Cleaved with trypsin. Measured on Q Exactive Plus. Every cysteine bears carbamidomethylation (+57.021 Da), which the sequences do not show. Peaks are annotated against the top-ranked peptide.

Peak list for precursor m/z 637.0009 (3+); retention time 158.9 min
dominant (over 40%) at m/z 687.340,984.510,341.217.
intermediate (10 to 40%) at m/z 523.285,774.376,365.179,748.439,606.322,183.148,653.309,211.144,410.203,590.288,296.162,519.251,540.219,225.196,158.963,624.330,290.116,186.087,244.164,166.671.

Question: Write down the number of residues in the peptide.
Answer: Residue count: 19.

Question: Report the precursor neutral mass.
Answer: Subtract 1.00728 from the m/z and multiply the result by 3: 1907.981 Da.

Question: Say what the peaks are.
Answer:
519.251	y5
590.288	y6
687.340	y7
774.376	y8
984.510	y10
296.162	b3
410.203	b4
523.285	b5
624.330	b6
606.322	b6-H2O
183.148	int. LP-CO
186.087	int. AN
211.144	int. LP
290.116	int. TMG

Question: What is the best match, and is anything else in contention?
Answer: (-17.03)-QLANITMGLPLSPAADSAR
Estimated confidence: 0.99
Apparently also in the isolation window: CPAPNLLGGPSVFIFPPK (3+, m/z 637.67): y2 244.164, y3 341.217, b5 540.219, b6 653.309, y6 748.439